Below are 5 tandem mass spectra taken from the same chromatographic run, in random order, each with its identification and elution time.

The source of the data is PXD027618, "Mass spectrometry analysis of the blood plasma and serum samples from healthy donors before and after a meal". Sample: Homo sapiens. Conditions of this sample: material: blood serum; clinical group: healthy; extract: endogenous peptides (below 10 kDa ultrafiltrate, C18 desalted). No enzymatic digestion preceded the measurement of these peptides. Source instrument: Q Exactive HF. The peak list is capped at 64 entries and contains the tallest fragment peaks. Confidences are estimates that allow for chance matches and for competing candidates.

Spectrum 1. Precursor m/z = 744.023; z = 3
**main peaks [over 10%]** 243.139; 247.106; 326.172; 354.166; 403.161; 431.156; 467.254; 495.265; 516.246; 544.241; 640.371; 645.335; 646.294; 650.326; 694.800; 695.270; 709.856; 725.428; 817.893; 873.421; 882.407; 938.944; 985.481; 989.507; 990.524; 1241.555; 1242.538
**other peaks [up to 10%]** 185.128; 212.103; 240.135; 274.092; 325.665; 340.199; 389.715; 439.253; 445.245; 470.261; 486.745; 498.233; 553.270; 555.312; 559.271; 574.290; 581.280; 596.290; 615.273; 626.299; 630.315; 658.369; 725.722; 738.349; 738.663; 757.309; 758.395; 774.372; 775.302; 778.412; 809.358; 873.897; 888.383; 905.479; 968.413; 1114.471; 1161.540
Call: (pyro)-QEILESEEKGDPNKPSGFRS (0.99)
Ions assigned:
y5+: 553.270
y6+: 650.326
y6++: 325.665
y7+: 778.412
y7++: 389.715
y9+: 989.507
y9++: 495.265
y11+: 1161.540
y11++: 581.280
y12++: 645.335
y13++: 709.856
y14++: 774.372
y15++: 817.893
y16++: 882.407
y17++: 938.944
y17+++: 626.299
b3+: 354.166
b4+: 467.254
b5+: 596.290
b11+: 1241.555
y9-NH3++: 486.745
y10-NH3++: 544.241
y15-NH3++: 809.358
y16-H2O++: 873.421
b16-H2O++: 873.897
a3+: 326.172
a4+: 439.253
parent-NH3+++: 738.349
internal PN: 212.103
internal PNK: 340.199
y9+ isotope: 990.524
b11+ isotope: 1242.538
Eluted at 27.5 min

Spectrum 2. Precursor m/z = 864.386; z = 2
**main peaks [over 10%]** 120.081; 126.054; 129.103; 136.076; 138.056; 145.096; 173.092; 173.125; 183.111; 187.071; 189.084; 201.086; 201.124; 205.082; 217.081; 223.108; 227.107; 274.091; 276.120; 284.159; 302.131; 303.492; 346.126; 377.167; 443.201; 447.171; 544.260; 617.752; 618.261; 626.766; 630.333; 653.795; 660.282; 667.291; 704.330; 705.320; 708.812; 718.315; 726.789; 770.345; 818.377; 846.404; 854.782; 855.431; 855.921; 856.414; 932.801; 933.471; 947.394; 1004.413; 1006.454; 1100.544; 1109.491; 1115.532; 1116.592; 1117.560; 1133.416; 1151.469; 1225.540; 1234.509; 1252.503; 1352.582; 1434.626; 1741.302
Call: SEETKENEGFTVTAEG (0.99)
Ions assigned:
y2+: 205.082
y3+: 276.120
y4+: 377.167
b2+: 217.081
b3+: 346.126
b4+: 447.171
b6+: 704.330
b7+: 818.377
b8+: 947.394
b9+: 1004.413
b10+: 1151.469
b11+: 1252.503
b11++: 626.766
y2-H2O+: 187.071
y10-H2O+: 1006.454
b11-H2O+: 1234.509
b11-H2O++: 617.752
b11-NH3++: 618.261
b12-H2O++: 667.291
b13-H2O+: 1434.626
b13-NH3++: 718.315
a2+: 189.084
internal TA-CO: 145.096
internal TA: 173.092
internal TV-CO: 173.125
internal TV-H2O: 183.111
internal AE: 201.086
internal TV: 201.124
internal TAE: 302.131
immonium F: 120.081
Eluted at 24.5 min

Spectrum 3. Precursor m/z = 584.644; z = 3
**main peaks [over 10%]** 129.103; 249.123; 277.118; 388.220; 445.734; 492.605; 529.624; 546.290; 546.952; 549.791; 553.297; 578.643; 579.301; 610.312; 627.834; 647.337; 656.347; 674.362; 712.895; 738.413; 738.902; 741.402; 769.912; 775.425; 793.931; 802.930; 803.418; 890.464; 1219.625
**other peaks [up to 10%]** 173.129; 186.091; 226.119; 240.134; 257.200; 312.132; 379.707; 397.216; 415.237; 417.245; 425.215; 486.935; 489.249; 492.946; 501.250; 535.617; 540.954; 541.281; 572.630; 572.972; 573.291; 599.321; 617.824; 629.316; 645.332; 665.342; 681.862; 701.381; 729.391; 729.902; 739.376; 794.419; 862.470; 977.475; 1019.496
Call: FEKKSLEDKTEREL (0.99)
Ions assigned:
y3+: 417.245
y4+: 546.290
y5+: 647.337
y6+: 775.425
y6++: 388.220
y7+: 890.464
y7++: 445.734
y8+: 1019.496
y10+: 1219.625
y10++: 610.312
y11++: 674.362
y12++: 738.413
y12+++: 492.605
y13++: 802.930
y13+++: 535.617
b2+: 277.118
b7+: 862.470
b8+: 977.475
b8++: 489.249
b9++: 553.297
y5-H2O+: 629.316
y6-NH3++: 379.707
y8-H2O++: 501.250
y11-H2O++: 665.342
y12-H2O++: 729.391
y12-NH3++: 729.902
y13-H2O++: 793.931
y13-NH3++: 794.419
a2+: 249.123
parent-H2O+++: 578.643
internal KK: 257.200
y12+++ isotope: 492.946
y12++ isotope: 738.902
y13++ isotope: 803.418
Eluted at 20.7 min

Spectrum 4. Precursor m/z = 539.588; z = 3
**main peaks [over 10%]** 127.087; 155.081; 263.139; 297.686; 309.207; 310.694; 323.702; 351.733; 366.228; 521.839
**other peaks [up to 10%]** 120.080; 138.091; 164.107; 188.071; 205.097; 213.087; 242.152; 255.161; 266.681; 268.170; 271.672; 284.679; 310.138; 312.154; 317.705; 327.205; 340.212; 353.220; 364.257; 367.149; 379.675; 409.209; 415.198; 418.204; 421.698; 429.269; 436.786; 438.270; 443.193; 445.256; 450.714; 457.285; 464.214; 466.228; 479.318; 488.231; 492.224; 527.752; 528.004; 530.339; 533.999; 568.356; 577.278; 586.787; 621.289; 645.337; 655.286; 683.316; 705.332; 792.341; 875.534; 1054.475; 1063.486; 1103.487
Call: PGPPDVPDHAAYHPF (0.99)
Ions assigned:
y2+: 263.139
y6+: 705.332
y7++: 421.698
y10++: 577.278
y12++: 683.316
y13+++: 488.231
b2+: 155.081
b5+: 464.214
b10++: 492.224
b11+: 1054.475
b11++: 527.752
a2+: 127.087
immonium F: 120.080
Eluted at 37.8 min

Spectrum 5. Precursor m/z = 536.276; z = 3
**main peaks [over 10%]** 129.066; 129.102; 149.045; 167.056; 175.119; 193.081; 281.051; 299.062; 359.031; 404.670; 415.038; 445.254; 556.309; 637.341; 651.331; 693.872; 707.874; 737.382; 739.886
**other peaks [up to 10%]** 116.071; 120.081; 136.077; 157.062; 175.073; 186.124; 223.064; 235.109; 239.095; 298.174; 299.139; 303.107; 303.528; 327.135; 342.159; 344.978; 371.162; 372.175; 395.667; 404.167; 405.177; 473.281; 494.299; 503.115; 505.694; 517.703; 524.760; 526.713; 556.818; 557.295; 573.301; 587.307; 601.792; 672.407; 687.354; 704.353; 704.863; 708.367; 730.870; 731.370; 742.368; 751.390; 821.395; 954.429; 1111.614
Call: GAAGSRMNFRPGVLSS (0.99)
Ions assigned:
y2+: 193.081
y13++: 704.353
y14++: 739.886
b2+: 129.066
b10++: 524.760
b11++: 573.301
b12++: 601.792
b13++: 651.331
b14++: 707.874
b15++: 751.390
y2-H2O+: 175.073
y14-H2O++: 730.870
y14-NH3++: 731.370
b15-H2O++: 742.368
immonium F: 120.081
y13++ isotope: 704.863
b14++ isotope: 708.367
Eluted at 24.8 min